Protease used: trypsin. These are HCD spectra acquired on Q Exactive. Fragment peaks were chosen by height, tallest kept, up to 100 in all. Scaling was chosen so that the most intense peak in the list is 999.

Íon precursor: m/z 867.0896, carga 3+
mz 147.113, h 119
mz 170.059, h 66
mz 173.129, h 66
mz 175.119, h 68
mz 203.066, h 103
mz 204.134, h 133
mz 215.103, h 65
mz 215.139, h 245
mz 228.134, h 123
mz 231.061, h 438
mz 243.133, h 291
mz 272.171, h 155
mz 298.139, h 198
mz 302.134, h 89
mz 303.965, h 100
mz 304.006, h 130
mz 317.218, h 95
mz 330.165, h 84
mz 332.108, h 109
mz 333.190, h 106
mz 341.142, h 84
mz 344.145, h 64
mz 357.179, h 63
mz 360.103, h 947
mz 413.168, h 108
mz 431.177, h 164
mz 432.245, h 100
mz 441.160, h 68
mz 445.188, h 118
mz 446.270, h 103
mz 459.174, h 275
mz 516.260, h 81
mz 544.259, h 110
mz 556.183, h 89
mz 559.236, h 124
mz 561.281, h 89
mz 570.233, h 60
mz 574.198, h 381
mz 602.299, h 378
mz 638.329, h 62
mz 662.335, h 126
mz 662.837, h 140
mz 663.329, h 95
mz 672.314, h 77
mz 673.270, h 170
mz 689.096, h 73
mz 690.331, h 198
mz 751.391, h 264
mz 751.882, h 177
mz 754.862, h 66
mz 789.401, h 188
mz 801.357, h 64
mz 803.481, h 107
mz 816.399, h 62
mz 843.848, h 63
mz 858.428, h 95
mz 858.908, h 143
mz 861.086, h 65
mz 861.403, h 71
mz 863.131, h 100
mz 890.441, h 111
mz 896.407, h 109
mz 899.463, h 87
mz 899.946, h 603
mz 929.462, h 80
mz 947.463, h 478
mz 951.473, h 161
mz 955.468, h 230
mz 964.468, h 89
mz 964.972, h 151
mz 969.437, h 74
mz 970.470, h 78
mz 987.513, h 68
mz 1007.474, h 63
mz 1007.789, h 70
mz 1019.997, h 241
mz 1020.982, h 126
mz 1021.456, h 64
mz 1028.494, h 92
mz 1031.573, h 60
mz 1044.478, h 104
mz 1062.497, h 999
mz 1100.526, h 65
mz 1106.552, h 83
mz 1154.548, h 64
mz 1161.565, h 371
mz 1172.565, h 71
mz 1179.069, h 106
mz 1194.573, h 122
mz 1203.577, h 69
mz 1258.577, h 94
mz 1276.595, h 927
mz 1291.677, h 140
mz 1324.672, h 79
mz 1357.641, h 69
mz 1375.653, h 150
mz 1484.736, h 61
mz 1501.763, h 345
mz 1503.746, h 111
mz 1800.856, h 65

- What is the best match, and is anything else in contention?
  IESDVQEPAEPEEDLDIMLGNKK (almost certain)

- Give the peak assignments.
  147.113 = y1, 446.270 = y4, 803.481 = y7, 1031.573 = y9, 638.329 = y11 2+, 1501.763 = y13, 751.391 = y13 2+, 899.946 = y16 2+, 964.468 = y17 2+, 1028.494 = y18 2+, 1179.069 = y21 2+, 243.133 = b2, 330.165 = b3, 445.188 = b4, 544.259 = b5, 672.314 = b6, 801.357 = b7, 969.437 = b9, 1484.736 = y13-NH3, 955.468 = y17-H2O 2+, 1019.997 = y18-NH3 2+, 215.139 = a2, 516.260 = a5, 861.086 = p-H2O 3+, 861.403 = p-NH3 3+, 298.139 = internal-EPA, 302.134 = internal-SDV, 332.108 = internal-ESD, 344.145 = internal-DLD, 431.177 = internal-ESDV, 964.972 = y17 2+ iso1

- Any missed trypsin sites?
  The peptide has 1, after K22.